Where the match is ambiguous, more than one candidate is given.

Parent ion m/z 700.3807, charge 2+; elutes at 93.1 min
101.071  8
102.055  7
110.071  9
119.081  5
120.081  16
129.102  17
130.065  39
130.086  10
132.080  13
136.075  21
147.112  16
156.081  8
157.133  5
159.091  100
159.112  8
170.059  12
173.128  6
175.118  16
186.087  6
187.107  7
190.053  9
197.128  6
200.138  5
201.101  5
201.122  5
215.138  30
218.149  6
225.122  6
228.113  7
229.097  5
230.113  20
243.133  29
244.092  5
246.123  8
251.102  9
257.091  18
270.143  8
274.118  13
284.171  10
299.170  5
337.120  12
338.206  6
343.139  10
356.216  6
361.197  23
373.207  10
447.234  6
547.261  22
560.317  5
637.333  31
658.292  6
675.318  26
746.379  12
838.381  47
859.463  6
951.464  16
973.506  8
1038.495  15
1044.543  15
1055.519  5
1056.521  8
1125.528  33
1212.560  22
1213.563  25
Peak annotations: 102.055: a1; 110.071: imm H; 129.102: y1-H2O; 130.086: y1-NH3; 136.075: imm Y; 147.112: y1; 215.138: a2; 225.122: b2-H2O; 243.133: b2; 284.171: y2; 299.170: internal IAN; 338.206: b3-H2O; 356.216: b3; 447.234: y3; 560.317: y4; 746.379: y6; 859.463: y7; 973.506: y8; 1044.543: y9
What it could be:
1. ELIANLGEIYHK, 99%
PTMs: none
Elemental formula: C64H102N16O19
Theoretical neutral mass: 1398.7507 Da
Backbone bonds with an ion: 9 of 11
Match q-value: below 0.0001
Protein: EH domain-containing protein 1 (EHD1, A0A671WGY5)
Taxon: Sparus aurata
Order taken from the database: E1-L2, G7-E8
Likely interfering peptide: WSSSLYQGEWR (2+, m/z 699.83): 175.118: y1; 274.118: b2; 361.197: y2; 547.261: y4; 675.318: y5; 838.381: y6; 951.464: y7; 1038.495: y8; 1125.528: y9; 1212.560: y10

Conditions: The sample was prepared from Sparus aurata. Experimental condition: material: skin mucus; treatment: hypoxia. Digestion protease: trypsin. Instrument used: Q Exactive.